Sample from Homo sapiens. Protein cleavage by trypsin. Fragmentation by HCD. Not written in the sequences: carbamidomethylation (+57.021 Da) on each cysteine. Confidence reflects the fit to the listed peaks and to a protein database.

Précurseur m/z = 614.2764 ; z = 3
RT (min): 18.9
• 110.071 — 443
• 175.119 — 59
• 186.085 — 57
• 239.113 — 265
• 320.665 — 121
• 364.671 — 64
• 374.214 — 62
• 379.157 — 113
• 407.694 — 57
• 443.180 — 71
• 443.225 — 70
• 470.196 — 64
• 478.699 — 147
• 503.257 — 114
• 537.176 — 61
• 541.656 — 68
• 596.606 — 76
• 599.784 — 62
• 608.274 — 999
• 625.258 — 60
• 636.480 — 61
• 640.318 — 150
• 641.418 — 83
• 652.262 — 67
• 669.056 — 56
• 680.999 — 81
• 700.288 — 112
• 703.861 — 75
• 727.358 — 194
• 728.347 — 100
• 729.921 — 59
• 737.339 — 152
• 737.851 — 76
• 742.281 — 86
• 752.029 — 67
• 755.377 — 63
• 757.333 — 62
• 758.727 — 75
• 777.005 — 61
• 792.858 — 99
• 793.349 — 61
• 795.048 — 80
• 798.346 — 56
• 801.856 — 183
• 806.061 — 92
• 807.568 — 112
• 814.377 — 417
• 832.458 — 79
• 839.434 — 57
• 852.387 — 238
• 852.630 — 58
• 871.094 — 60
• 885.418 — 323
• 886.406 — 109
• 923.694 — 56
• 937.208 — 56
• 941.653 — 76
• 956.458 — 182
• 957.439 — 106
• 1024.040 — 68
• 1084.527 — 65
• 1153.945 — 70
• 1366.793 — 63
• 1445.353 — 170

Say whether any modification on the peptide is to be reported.
Modified: yes (deamidation on Q3).

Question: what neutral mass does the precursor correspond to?
Applying (m/z − 1.00728) × 3 yields 1839.807 Da.

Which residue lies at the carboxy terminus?
Arginine (R).

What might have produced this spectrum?
1. HTQ[+0.9840]TSSGGQAASSHEQAR, probability 99%

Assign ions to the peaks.
110.071 immonium H | 175.119 y1 | 186.085 int(GQ) | 239.113 b2 | 320.665 y5++ | 374.214 y3 | 379.157 b8++ | 407.694 y7++ | 443.180 b9++ | 470.196 b10-NH3++ | 478.699 b10++ | 503.257 y4 | 599.784 y12++ | 608.274 precursor-H2O+++ | 625.258 b6-H2O | 640.318 y5 | 700.288 b7 | 727.358 y6 | 737.339 y15++ | 792.858 y16-H2O++ | 793.349 y16-NH3++ | 798.346 b16++ | 801.856 y16++ | 814.377 y7 | 852.387 y17++ | 885.418 y8 | 956.458 y9 | 1084.527 y10